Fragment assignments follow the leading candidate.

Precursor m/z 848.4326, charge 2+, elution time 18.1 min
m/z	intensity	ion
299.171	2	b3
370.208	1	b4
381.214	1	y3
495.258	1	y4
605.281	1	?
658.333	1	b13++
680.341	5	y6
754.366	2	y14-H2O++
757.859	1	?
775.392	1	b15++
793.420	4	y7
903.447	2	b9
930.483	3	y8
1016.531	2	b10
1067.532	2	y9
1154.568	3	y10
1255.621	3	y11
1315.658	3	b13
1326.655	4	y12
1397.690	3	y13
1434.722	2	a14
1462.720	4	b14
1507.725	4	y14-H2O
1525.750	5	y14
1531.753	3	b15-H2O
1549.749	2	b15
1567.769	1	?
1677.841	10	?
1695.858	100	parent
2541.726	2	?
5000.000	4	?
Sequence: GIQAATSHHLGQNFSK
P(correct): 99%
PTMs: none
Chemical formula: C73H114N24O23
Precursor error: +1.0 ppm
Share of listed intensity explained: 89%
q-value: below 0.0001
Neutral mass: 1694.851 Da

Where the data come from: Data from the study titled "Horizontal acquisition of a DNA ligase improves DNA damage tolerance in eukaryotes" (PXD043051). Species of origin: Adineta vaga. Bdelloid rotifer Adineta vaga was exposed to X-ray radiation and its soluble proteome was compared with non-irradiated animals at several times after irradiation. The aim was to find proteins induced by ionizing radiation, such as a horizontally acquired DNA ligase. The protein sample was treated with trypsin for digestion. Data acquired on timsTOF Pro.